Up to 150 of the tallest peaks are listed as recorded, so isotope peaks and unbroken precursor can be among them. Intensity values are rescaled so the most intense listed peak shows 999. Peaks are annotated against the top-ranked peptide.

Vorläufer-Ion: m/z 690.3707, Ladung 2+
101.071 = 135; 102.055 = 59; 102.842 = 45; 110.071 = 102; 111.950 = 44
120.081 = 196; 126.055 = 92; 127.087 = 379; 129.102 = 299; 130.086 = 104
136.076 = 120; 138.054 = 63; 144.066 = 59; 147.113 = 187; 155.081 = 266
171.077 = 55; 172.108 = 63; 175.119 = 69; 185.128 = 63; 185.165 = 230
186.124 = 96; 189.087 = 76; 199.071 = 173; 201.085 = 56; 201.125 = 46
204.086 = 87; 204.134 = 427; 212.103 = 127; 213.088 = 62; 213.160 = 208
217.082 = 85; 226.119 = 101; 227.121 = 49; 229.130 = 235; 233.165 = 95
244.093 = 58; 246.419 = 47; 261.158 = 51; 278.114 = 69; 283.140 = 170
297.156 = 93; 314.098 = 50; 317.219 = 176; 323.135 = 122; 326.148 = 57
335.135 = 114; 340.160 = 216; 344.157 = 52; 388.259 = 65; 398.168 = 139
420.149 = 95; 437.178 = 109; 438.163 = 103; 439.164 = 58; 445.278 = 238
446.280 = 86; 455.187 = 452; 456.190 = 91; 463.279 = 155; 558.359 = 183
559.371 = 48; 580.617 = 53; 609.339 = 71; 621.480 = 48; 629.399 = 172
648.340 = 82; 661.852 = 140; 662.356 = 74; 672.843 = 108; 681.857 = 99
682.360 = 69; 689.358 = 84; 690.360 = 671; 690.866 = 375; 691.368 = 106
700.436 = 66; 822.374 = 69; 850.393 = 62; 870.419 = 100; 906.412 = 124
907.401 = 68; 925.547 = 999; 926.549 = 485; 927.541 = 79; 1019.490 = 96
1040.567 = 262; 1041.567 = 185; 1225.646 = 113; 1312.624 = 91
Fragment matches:
m/z 147.113: y1 +K
m/z 204.134: y2 +G
m/z 317.219: y3 +L
m/z 388.259: y4 +A
m/z 445.278: y5 +G
m/z 558.359: y6 +L
m/z 629.399: y7 +A
m/z 700.436: y8 +A
m/z 925.547: y10 +PQ
m/z 463.279: y10^2
m/z 1040.567: y11 +D
m/z 1225.646: y13 +GQ
m/z 661.852: y14^2 +P
m/z 155.081: b2 +GP
m/z 212.103: b3 +G
m/z 340.160: b4 +Q
m/z 455.187: b5 +D
m/z 822.374: b9
m/z 129.102: y1-18
m/z 130.086: y1-17
m/z 186.124: y2-18
m/z 323.135: b4-17
m/z 437.178: b5-18
m/z 438.163: b5-17
m/z 127.087: a2
m/z 681.857: p-17^2
m/z 185.128: internal AL
m/z 213.088: internal DP
m/z 226.119: internal PQ
m/z 244.093: internal QD
m/z 283.140: internal PGQ
m/z 297.156: internal PQA
m/z 398.168: internal PGQD
m/z 101.071: Imm-Q
m/z 439.164: b5-17 13C
m/z 446.280: y5 13C
m/z 456.190: b5 13C
m/z 662.356: y14^2 13C
m/z 682.360: p-17^2 13C
m/z 926.549: y10 13C
m/z 1041.567: y11 13C
Peptide call: GPGQDPQAALGALGK, confident, 99%
PTMs: none
Calculated mass: 1378.7205 Da
Precursor error: +4.6 ppm
Matched intensity: 59%
Cleavages seen: 13 of 14
Protein: Valine--tRNA ligase (Vars1, Q9Z1Q9)
Protein positions: 123-137
Order not fixed by the main ion series: P6-Q7

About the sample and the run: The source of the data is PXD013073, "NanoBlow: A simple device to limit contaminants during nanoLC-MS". Species of origin: Mus musculus. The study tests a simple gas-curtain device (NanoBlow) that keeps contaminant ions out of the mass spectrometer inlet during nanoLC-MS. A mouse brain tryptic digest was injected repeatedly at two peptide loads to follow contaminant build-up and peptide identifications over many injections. Sample conditions: material: brain tryptic digest; dose: 100 ng peptide injected. Proteolysis was carried out with trypsin. The spectra come from Q Exactive, and fragmentation was by HCD.